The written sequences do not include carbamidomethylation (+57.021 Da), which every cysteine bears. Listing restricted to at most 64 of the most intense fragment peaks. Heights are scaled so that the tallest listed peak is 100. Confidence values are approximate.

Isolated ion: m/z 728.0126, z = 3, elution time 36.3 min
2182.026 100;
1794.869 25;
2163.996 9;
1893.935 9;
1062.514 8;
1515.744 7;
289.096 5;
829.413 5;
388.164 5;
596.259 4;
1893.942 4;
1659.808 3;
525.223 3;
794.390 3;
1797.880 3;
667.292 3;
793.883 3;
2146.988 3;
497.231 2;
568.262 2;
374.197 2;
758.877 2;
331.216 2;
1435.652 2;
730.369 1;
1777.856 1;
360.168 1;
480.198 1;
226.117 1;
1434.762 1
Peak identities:
- 331.22: y2 +RR
- 374.20: y6²⁺
- 1062.51: y8 +WE
- 1515.74: y12
- 793.88: y13²⁺ +A
- 829.41: y14²⁺ +A
- 1794.87: y15 +H
- 1893.94: y16 +V
- 289.10: b2 +CQ
- 388.16: b3 +V
- 525.22: b4 +H
- 596.26: b5 +A
- 667.29: b6 +A
- 1435.65: b12
- 730.37: y6-NH3
- 1777.86: y15-NH3
- 360.17: a3
- 497.23: a4
- 568.26: a5
- 2182.03: precursor
- 794.39: y13²⁺ iso1
Top candidate: CQVHAAPQIDWEAMVDRR
Posterior probability: 90%
Mods: only the fixed ones
Formula: C92H144N30O28S2
Protein: 3-oxoacyl-[acyl-carrier-protein] synthase 1 (CCNA_03835, A0A0H3CCM3)
Location: 46-63
Order taken from the database: C1-Q2, P7-D10, W11-E12, A13-D16

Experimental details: Species of origin: Caulobacter vibrioides NA1000. The sample was digested using trypsin. Measured on timsTOF Pro.